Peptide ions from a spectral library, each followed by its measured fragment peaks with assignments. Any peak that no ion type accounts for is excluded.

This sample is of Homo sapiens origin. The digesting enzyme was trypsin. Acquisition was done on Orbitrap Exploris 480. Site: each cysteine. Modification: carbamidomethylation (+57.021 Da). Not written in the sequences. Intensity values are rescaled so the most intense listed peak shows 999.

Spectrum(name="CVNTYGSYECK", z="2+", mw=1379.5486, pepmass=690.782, peak_list=[(133.043, 228, "a1"), (136.076, 83, "immonium Y"), (232.111, 999, "a2"), (260.107, 194, "b2"), (307.144, 176, "y2"), (418.176, 93, "y3-18"), (436.183, 86, "y3"), (457.182, 75, "b4-18"), (599.251, 85, "y4"), (743.303, 322, "y6"), (906.369, 160, "y7"), (1007.408, 86, "y8"), (1121.459, 370, "y9")])
Assignment confidence: 99%

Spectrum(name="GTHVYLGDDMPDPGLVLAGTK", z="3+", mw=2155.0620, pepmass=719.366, peak_list=[(129.102, 284, "y1-18"), (136.076, 589, "immonium Y"), (296.136, 322, "b3"), (376.221, 172, "y4"), (395.205, 405, "b4"), (428.269, 796, "y9^2"), (489.308, 128, "y5"), (534.309, 174, "y11^2"), (558.268, 281, "b5"), (588.376, 141, "y6"), (671.357, 144, "b6"), (758.483, 260, "y8"), (855.530, 999, "y9"), (958.425, 467, "b9"), (970.562, 246, "y10"), (1067.605, 364, "y11"), (1089.474, 217, "b10")])
Assignment confidence: 90%

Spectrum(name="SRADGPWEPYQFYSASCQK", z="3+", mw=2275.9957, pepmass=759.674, peak_list=[(120.081, 113, "immonium F"), (136.076, 214, "immonium Y"), (233.129, 297, "int(PY-28)"), (235.109, 96, "b5-18^2"), (261.124, 167, "int(PY)"), (292.645, 69, "b6^2"), (389.182, 285, "int(PYQ)"), (430.205, 157, "b4"), (435.201, 97, "y3"), (450.202, 89, "b8^2"), (487.229, 85, "b5"), (522.237, 146, "y4"), (536.248, 78, "int(PYQF)"), (593.269, 67, "y5"), (680.309, 457, "y6"), (689.810, 57, "y11^2"), (742.358, 116, "a7"), (770.358, 296, "b7"), (843.365, 356, "y7"), (871.408, 207, "a8"), (899.401, 999, "b8"), (990.435, 381, "y8"), (1101.466, 89, "y9-17"), (1118.490, 170, "y9"), (1159.522, 107, "b10"), (1287.575, 78, "b11"), (1378.591, 65, "y11")])
Assignment confidence: 99%